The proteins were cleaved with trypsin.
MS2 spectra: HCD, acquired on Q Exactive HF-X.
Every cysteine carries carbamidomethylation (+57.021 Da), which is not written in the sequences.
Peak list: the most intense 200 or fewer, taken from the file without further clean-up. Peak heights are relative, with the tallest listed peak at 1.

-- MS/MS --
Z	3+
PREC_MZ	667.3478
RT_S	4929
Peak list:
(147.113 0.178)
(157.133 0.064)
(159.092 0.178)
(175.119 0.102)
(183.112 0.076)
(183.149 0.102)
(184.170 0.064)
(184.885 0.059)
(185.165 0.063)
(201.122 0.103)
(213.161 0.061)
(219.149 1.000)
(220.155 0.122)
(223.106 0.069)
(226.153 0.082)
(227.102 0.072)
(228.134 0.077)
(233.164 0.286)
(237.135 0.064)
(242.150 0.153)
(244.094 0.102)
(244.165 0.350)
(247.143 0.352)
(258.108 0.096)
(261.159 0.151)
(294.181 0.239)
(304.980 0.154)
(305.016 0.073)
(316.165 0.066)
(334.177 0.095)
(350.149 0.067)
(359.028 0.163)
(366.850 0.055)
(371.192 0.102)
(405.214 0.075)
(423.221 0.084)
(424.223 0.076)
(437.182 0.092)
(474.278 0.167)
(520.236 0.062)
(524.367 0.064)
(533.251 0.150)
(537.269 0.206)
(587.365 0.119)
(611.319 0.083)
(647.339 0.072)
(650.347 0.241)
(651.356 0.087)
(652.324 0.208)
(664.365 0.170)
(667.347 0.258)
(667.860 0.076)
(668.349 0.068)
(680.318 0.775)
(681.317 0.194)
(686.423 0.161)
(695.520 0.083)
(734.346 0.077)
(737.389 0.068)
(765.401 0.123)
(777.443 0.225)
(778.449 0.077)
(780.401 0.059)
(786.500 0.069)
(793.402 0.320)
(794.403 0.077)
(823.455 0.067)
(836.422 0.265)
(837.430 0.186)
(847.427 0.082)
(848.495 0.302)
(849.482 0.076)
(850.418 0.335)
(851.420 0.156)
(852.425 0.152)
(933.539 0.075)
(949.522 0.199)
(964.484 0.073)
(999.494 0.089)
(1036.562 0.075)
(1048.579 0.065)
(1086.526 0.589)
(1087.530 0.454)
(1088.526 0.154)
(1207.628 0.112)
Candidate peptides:
  RMSGTFVGNTTAIQELFK	98%
Molecular formula: C88H142N24O27S | Precursor mass error: +0.9 ppm | Intensity explained: 28% | Bonds covered: 10 of 17
Peak identities:
ion	m/z
y1	147.11
y2	294.18
y5	664.37
y6	777.44
y7	848.50
y8	949.52
y11 2+	611.32
b5	533.25
b6	680.32
b8	836.42
y5-NH3	647.34
a6	652.32
p 3+	667.35
int. IQE	371.19
int. GTFV	405.21
b6 iso1	681.32
y6 iso1	778.45
b8 iso1	837.43